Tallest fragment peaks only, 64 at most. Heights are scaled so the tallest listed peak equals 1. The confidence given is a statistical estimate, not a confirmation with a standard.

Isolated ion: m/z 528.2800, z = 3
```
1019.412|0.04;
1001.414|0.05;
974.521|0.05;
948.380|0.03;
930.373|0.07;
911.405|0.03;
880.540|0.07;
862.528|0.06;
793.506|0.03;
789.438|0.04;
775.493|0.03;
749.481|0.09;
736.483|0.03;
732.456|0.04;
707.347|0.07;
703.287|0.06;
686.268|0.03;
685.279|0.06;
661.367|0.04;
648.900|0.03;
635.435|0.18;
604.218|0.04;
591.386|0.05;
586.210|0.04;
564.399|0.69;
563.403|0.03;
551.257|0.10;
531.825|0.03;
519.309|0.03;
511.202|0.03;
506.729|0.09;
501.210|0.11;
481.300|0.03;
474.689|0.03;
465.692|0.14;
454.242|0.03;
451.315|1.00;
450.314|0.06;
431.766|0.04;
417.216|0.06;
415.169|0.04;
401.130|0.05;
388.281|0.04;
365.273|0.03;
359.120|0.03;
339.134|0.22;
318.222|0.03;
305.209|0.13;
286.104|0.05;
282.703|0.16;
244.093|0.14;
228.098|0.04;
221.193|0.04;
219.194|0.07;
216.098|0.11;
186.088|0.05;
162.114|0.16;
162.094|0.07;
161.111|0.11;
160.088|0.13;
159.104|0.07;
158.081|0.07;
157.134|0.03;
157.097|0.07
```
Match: NEDGSTVSGTALK(+304.21)
Certainty: 0.99
Alternative assignments: -
Elemental formula: C58[13C]7H111N18[15N]O26 | Calculated mass: 1581.8153 Da | Mass error: +1.8 ppm | Bonds covered: 9 of 12 | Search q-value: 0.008 | Protein: Uncharacterized protein (PTTT1_LOCUS39312, A0A8J9TIT4) | Residues the ladder does not order: N1-E2, G4-T6
Annotated peaks: 216.10 a2, 244.09 b2, 282.70 y2++, 305.21 tag ion, 318.22 y3++, 359.12 b3, 431.77 y6-H2O++, 451.32 y1, 481.30 y7-H2O++, 531.83 y8-H2O++, 564.40 y2, 586.21 b6-H2O, 604.22 b6, 635.44 y3, 661.37 y11-H2O++, 685.28 b7-H2O, 686.27 b7-NH3, 703.29 b7, 736.48 y4, 775.49 y5-H2O, 793.51 y5, 862.53 y6-H2O, 880.54 y6, 930.37 b10-H2O, 948.38 b10, 1001.41 b11-H2O, 1019.41 b11

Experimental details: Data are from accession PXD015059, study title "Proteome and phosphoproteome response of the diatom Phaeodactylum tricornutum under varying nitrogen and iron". Species of origin: Phaeodactylum tricornutum. Sample conditions: material: cells. Digestion was done with trypsin. MS/MS acquired on LTQ Orbitrap Velos.